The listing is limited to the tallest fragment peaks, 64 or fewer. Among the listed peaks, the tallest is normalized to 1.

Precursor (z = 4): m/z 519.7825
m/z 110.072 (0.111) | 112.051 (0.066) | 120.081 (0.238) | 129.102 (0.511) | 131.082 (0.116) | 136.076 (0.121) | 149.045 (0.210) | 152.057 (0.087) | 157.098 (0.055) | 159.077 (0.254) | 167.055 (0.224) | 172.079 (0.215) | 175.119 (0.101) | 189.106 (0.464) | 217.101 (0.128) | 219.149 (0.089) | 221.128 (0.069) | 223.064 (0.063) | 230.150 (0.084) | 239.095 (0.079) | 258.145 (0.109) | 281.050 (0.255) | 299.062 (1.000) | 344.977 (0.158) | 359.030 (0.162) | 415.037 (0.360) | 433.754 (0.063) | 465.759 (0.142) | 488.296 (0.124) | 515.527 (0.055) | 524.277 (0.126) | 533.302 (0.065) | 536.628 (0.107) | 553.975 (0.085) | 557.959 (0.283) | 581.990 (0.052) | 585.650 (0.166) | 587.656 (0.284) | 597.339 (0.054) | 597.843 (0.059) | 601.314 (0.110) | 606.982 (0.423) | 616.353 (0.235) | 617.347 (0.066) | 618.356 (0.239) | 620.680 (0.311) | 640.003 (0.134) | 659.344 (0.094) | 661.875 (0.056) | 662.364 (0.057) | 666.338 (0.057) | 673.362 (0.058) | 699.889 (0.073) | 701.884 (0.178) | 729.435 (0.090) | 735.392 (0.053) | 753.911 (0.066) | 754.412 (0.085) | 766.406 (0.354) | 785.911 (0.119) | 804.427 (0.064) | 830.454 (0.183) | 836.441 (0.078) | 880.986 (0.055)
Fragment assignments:
ion	m/z
y5	618.356
y12²⁺	701.884
y13²⁺ +E	766.406
y14²⁺ +K	830.454
y14³⁺	553.975
y15²⁺ +T	880.986
y15³⁺	587.656
y16³⁺ +V	620.680
y16⁴⁺	465.759
b2 +CI	217.101
a2	189.106
parent-NH3⁴⁺	515.527
Best candidate: CIVTKEGIREETVSLRKD
Est. probability: 90%
Modified residues: none
Formula: C87H154N26O30S
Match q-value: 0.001
Protein's organism: Homo sapiens

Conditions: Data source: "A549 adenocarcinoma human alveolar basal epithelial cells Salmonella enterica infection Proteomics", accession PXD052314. The study covers Escherichia coli and Homo sapiens. Experimental condition: strain: A549; material: cells. Measurement was carried out with no protease digestion. The instrument was Orbitrap Exploris 480, and the fragmentation method was HCD.